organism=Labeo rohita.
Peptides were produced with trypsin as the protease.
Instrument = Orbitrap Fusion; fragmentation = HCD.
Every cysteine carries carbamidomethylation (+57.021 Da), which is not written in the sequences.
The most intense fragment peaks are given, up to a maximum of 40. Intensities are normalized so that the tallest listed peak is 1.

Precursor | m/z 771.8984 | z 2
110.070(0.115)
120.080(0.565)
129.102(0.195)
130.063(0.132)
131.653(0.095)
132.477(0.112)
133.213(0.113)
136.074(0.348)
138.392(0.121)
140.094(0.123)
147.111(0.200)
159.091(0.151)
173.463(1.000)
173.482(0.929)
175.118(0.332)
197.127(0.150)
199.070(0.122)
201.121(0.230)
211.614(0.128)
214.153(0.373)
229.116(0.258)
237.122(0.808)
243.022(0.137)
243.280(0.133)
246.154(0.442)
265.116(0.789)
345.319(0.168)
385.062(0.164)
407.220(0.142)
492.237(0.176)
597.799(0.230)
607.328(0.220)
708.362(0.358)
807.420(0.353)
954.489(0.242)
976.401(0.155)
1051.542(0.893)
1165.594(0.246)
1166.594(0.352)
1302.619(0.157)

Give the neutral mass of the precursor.
1541.782 Da, obtained as 2 × (m/z − 1.00728).

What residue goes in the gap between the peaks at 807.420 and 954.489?
They sit 147.069 apart, and that matches phenylalanine (F) (residue mass 147.068).

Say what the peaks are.
imm. F	120.080
imm. Y	136.074
y1+	175.118
int VT	201.121
a2+	237.122
y2+	246.154
b2+	265.116
b4+	492.237
y5+	607.328
y6+	708.362
y7+	807.420
y8+	954.489
y9+	1051.542
y10+	1165.594
y10+ isotope	1166.594

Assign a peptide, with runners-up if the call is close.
{"TYINPFVTFVDAR": "99%"}

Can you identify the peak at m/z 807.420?
The peak at m/z 807.420 belongs to y7+, i.e. the last 7 residues (VTFVDAR), charge 1+.

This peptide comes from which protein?
Transport Sec24A-like protein (ROHU_008521, A0A498M5Z8), residues 348 to 360; it is shared, with other genes numbering 1.